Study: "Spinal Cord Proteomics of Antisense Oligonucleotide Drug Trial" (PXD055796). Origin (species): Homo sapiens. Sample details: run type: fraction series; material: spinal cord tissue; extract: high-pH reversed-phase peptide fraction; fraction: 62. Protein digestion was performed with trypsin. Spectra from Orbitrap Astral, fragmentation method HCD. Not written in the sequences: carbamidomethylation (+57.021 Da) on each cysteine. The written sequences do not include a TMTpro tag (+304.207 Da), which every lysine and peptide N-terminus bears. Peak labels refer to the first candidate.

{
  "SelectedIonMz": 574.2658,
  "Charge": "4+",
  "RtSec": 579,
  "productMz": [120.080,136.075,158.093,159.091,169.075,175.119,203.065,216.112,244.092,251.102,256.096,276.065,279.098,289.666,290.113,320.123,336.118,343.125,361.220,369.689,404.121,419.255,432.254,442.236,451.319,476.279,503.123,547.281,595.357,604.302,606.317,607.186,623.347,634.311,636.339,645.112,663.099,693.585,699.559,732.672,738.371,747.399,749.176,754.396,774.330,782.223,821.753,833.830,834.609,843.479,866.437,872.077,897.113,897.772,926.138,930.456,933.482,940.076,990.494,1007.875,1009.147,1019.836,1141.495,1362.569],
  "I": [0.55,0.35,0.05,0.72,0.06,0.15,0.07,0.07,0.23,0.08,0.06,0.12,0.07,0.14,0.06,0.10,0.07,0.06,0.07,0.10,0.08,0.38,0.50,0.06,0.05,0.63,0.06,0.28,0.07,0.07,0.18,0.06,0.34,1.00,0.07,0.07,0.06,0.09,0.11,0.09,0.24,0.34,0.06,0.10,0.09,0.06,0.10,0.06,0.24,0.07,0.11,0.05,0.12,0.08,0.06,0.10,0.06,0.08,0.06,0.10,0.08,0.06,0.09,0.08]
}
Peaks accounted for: 175.119 [y1] | 361.220 [y3] | 432.254 [y4] | 547.281 [y5] | 634.311 [y6] | 747.399 [y7] | 933.482 [y8] | 990.494 [y9] | 419.255 [b1] | 476.279 [b2] | 623.347 [b3] | 738.371 [b4] | 866.437 [b5] | 1141.495 [b7] | 158.093 [y1-NH3] | 606.317 [b3-NH3] | 595.357 [a3] | 203.065 [SD internal] | 244.092 [DQ internal] | 251.102 [DY-CO internal] | 276.065 [CD internal] | 279.098 [DY internal] | 320.123 [GFD internal] | 336.118 [DYG internal] | 404.121 [DQC internal] | 120.080 [Imm-F] | 136.075 [Imm-Y] | 159.091 [Imm-W]
Shortlist:
* NGFDQCDYGWLSDASVR: 0.99
Bonds covered: 14 of 16
Protein: Versican core protein (VCAN, P13611)
Protein positions: 289-305
Taxon: Homo sapiens
Neutral mass: 2293.034 Da